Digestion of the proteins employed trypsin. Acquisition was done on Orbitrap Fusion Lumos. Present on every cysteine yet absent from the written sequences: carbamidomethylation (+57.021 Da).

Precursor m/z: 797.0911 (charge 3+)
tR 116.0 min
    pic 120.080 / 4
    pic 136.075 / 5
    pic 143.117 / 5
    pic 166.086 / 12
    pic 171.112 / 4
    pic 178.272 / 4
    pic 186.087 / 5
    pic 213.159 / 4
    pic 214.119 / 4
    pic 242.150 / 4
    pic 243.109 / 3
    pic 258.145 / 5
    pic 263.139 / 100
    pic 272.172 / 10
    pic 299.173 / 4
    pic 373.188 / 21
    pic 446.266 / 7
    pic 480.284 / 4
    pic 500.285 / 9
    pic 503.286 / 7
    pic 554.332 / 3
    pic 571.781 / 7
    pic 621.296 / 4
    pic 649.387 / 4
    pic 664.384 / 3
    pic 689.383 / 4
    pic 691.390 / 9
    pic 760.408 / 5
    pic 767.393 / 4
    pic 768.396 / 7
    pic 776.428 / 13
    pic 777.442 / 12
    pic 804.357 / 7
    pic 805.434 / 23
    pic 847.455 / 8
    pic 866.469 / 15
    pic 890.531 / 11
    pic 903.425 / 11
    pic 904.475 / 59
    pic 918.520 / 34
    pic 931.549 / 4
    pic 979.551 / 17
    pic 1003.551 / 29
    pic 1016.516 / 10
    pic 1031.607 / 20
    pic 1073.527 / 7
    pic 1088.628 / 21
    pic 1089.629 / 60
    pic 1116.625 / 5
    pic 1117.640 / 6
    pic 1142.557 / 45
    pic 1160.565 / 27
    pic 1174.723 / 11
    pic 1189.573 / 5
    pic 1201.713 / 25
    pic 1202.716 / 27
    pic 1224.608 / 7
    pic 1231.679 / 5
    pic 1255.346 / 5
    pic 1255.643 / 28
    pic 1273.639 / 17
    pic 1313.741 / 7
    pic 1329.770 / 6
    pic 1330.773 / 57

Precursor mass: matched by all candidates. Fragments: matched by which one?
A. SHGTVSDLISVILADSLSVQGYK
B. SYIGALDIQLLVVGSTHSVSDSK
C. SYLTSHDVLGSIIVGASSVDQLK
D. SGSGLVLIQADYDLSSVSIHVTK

Option C.

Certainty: secure
Fragment annotation:
136.08,immonium Y
258.15,int. LGS
503.29,y4+
571.78,b11-H2O++
689.38,y6+
776.43,y7+
804.36,b7+
847.46,y8+
903.43,b8+
904.48,y9+
1003.55,y10+
1016.52,b9+
1073.53,b10+
1116.63,y11+
1142.56,b11-H2O+
1160.57,b11+
1255.64,b12-H2O+
1273.64,b12+